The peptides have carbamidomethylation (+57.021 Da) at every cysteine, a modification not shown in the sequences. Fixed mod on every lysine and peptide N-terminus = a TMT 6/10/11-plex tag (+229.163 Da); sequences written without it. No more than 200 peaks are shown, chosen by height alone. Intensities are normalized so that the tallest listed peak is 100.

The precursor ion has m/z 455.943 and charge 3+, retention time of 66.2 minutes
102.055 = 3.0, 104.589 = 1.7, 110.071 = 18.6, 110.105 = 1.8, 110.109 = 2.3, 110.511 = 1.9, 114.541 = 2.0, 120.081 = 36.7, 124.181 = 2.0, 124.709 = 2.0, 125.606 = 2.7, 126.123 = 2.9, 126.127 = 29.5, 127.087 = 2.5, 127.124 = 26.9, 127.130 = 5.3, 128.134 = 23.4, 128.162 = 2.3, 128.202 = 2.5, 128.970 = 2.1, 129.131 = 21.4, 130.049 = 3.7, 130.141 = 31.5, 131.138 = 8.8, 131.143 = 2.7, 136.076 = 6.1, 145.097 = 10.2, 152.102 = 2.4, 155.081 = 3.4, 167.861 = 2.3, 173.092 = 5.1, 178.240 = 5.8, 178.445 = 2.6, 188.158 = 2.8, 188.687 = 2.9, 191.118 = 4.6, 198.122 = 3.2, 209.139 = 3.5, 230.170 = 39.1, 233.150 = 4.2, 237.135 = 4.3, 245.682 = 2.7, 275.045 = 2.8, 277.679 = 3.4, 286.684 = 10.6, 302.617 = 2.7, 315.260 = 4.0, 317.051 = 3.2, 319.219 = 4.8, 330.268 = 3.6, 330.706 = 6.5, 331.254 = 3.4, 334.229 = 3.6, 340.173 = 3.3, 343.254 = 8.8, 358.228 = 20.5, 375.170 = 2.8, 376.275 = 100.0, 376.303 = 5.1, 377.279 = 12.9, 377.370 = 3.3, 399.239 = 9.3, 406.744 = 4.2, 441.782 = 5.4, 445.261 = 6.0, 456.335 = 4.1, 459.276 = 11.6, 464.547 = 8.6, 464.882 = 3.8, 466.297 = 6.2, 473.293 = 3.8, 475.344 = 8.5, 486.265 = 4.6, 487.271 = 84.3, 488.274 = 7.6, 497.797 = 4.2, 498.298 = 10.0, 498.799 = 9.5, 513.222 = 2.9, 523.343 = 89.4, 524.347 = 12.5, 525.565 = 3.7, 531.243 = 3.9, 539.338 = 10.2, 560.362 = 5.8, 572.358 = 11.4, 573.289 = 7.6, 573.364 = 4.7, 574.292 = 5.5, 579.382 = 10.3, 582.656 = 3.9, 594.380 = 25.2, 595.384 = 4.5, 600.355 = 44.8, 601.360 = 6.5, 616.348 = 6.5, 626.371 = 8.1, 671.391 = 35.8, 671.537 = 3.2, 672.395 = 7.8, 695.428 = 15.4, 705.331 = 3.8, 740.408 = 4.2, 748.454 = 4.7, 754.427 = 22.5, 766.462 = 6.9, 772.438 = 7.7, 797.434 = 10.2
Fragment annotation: y1 at 376.275, y2 at 523.343, y3 at 594.380, y4 at 695.428, y5 at 766.462, b1 at 358.228, b2 at 487.271, b3 at 600.355, b4 at 671.391, b5 at 772.438, y5-H2O at 748.454, b5-H2O at 754.427, a2 at 459.276, a3 at 572.358, internal AT-CO at 145.097, internal AT-H2O at 155.081, internal AT at 173.092, imm E at 102.055, imm F at 120.081, cleaved tag at 230.170, tag reporter at 126.123, tag reporter at 126.127, tag reporter at 127.124, tag reporter at 127.130, tag reporter at 128.134, tag reporter at 129.131, tag reporter at 130.141, tag reporter at 131.138, tag reporter at 131.143, y1 isotope at 377.279, b2 isotope at 488.274, y2 isotope at 524.347, a3 isotope at 573.364, y3 isotope at 595.384, b3 isotope at 601.360, b4 isotope at 672.395
Peptide candidates:
1) QEIATAFK	firm
Protein's organism: Felis catus
Measured neutral mass: 1364.807 Da

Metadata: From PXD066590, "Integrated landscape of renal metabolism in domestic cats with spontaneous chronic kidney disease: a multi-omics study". Taxonomy: Felis catus. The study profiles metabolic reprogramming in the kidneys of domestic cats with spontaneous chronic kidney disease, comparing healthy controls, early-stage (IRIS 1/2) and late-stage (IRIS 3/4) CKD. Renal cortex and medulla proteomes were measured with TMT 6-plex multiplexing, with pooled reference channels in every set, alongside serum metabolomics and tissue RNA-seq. Recorded for this sample: material: kidney medulla. The protease used was trypsin. Instrument of acquisition: Orbitrap Fusion Lumos.